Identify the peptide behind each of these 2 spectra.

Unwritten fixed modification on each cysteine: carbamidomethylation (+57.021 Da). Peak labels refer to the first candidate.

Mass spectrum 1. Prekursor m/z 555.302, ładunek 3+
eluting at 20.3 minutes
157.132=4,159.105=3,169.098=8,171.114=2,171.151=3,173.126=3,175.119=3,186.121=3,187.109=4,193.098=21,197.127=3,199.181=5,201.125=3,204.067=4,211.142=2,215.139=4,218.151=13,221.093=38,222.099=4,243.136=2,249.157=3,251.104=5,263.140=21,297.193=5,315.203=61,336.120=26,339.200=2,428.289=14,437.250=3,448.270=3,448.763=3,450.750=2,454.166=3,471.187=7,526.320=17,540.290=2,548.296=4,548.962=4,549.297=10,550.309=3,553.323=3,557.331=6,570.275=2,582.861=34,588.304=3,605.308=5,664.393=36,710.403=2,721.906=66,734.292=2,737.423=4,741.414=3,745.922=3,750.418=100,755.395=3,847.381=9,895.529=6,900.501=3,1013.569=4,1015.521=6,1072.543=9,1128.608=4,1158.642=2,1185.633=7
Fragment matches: [(169.10, "int. PA"), (193.10, "a2"), (201.13, "y2-NH3"), (215.14, "int. LE-CO"), (218.15, "y2"), (221.09, "b2"), (243.14, "int. LE"), (297.19, "y3-H2O"), (315.20, "y3"), (336.12, "b3"), (428.29, "y4"), (448.27, "y9 2+"), (526.32, "y10 2+"), (548.96, "precursor-H2O 3+"), (549.30, "precursor-NH3 3+"), (557.33, "y5"), (582.86, "y11 2+"), (664.39, "y12 2+"), (721.91, "y13 2+"), (741.41, "y14-H2O 2+"), (750.42, "y14 2+"), (895.53, "y9")]
Assignment: YGDYIRPGALELPAK selected as M+1
Estimated confidence: confident, 99%
Not ruled out: none

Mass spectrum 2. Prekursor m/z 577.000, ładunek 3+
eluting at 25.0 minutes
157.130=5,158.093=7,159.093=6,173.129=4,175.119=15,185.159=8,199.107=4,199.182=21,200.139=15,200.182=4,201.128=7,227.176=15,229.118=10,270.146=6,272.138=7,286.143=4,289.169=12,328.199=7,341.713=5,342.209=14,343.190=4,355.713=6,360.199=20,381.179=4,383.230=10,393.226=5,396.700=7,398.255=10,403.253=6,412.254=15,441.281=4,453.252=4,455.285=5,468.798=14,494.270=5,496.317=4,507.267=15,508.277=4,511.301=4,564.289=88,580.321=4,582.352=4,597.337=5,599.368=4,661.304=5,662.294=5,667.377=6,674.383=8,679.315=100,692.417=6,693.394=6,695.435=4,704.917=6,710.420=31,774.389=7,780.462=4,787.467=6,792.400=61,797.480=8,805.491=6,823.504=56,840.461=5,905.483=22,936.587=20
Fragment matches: [(158.09, "y1-NH3"), (175.12, "y1"), (199.11, "int. PT"), (199.18, "int. LI-CO"), (200.14, "b2"), (200.18, "int. LI-CO isotope"), (227.18, "int. LI"), (229.12, "int. LD"), (270.15, "int. PTA"), (272.14, "y2-NH3"), (328.20, "b3"), (355.71, "b7 2+"), (360.20, "y3"), (383.23, "int. PTAL"), (396.70, "y7 2+"), (403.25, "b8-H2O 2+"), (412.25, "b8 2+"), (455.29, "int. IILD"), (468.80, "b9 2+"), (507.27, "y4"), (564.29, "y5"), (597.34, "b6"), (661.30, "y6-H2O"), (662.29, "y6-NH3"), (679.32, "y6"), (693.39, "b7-NH3"), (710.42, "b7"), (774.39, "y7-H2O"), (792.40, "y7"), (805.49, "b8-H2O"), (823.50, "b8"), (905.48, "y8"), (936.59, "b9")]
Assignment: AKQPTALIILDGFANR selected as M+1
Estimated confidence: confident, 99%
Not ruled out: none

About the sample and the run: Enzyme used for proteolysis: trypsin.